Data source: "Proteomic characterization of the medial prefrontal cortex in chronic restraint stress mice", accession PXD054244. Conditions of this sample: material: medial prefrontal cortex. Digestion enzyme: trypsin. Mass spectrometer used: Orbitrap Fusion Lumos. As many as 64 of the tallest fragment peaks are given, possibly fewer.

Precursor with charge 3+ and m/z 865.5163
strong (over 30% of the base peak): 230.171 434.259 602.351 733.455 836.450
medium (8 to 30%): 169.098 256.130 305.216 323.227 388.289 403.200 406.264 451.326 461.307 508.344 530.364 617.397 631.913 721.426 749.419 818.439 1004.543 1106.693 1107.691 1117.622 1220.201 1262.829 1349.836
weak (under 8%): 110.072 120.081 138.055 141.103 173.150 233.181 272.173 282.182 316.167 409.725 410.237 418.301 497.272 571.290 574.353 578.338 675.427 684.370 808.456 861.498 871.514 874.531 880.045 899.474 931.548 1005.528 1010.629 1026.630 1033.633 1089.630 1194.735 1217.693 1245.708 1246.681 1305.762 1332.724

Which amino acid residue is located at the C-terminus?
Lysine, i.e. K.

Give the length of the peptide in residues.
Residue count: 16.

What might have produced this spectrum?
[+304.2071]-EPAFSPALQSPK[+304.2071]PQGK[+304.2071] [very high, 99%]

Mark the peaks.
451.326 -> y1, 508.344 -> y2, 733.455 -> y4, 1262.829 -> y6, 631.913 -> y6++, 1349.836 -> y7, 675.427 -> y7++, 880.045 -> y11++, 434.259 -> b1, 602.351 -> b3, 749.419 -> b4, 836.450 -> b5, 1004.543 -> b7, 1117.622 -> b8, 1332.724 -> b10, 931.548 -> b12++, 818.439 -> b5-H2O, 406.264 -> a1, 574.353 -> a3, 721.426 -> a4, 808.456 -> a5, 1089.630 -> a8, 141.103 -> internal-PA-CO, 169.098 -> internal-PA, 256.130 -> internal-SPA, 282.182 -> internal-PAL, 316.167 -> internal-PAF, 403.200 -> internal-PAFS, 497.272 -> internal-PALQS, 530.364 -> internal-PK[+304.2071], 571.290 -> internal-PAFSPA, 617.397 -> internal-SPK[+304.2071], 120.081 -> F immonium, 305.216 -> whole tag

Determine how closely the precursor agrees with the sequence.
We calculate m/z 865.5089, so the error is +8.5 ppm.

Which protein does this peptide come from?
Isoform 3 of Echinoderm microtubule-associated protein-like 1 (Eml1, Q05BC3-3), residues 176 to 191.

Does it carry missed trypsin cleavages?
Zero.